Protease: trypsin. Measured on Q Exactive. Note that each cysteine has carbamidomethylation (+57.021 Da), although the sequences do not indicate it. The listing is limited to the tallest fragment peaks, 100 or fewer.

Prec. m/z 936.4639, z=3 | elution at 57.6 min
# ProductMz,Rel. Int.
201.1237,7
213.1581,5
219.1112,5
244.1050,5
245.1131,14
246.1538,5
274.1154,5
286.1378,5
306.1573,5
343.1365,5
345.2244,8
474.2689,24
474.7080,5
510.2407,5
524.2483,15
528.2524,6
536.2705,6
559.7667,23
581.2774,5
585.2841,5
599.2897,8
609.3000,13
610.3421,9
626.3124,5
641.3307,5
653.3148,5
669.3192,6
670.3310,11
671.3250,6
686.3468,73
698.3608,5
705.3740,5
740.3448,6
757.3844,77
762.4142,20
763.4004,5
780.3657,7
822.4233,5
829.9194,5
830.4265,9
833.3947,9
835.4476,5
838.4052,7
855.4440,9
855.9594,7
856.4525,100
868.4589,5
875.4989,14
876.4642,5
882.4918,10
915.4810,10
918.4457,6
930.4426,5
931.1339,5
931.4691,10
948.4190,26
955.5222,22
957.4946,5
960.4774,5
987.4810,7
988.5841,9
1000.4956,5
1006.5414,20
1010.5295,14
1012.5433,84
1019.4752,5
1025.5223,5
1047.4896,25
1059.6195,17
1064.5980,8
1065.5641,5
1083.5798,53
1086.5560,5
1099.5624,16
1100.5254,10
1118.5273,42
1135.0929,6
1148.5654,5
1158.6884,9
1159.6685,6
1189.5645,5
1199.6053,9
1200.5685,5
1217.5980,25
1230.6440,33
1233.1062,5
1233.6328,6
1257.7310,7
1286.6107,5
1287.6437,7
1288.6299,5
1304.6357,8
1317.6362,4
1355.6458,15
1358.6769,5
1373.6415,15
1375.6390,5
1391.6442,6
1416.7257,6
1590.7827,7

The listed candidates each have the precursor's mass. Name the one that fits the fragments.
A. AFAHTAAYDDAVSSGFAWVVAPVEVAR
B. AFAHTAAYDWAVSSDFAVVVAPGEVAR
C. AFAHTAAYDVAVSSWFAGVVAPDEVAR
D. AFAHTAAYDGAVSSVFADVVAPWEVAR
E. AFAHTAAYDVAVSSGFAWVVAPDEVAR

C - AFAHTAAYDVAVSSWFAGVVAPDEVAR. Matched b and y ion counts: 10 for A, 12 for B, 27 for C, 11 for D and 24 for E.

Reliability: confident, 99%
Marked peaks: 246.1538 = y2, 345.2244 = y3, 474.2689 = y4, 686.3468 = y6, 757.3844 = y7, 856.4525 = y8, 955.5222 = y9, 1012.5433 = y10, 1083.5798 = y11, 1230.6440 = y12, 1416.7257 = y13, 1590.7827 = y15, 219.1112 = b2, 528.2524 = b5, 599.2897 = b6, 670.3310 = b7, 833.3947 = b8, 948.4190 = b9, 474.7080 = b9(2+), 1047.4896 = b10, 524.2483 = b10(2+), 1118.5273 = b11, 559.7667 = b11(2+), 1217.5980 = b12, 609.3000 = b12(2+), 1304.6357 = b13, 1391.6442 = b14, 669.3192 = y6-NH3, 1065.5641 = y11-H2O, 510.2407 = b5-H2O, 581.2774 = b6-H2O, 1100.5254 = b11-H2O, 1286.6107 = b13-H2O, 1373.6415 = b14-H2O, 780.3657 = b15-H2O(2+), 286.1378 = internal-DVA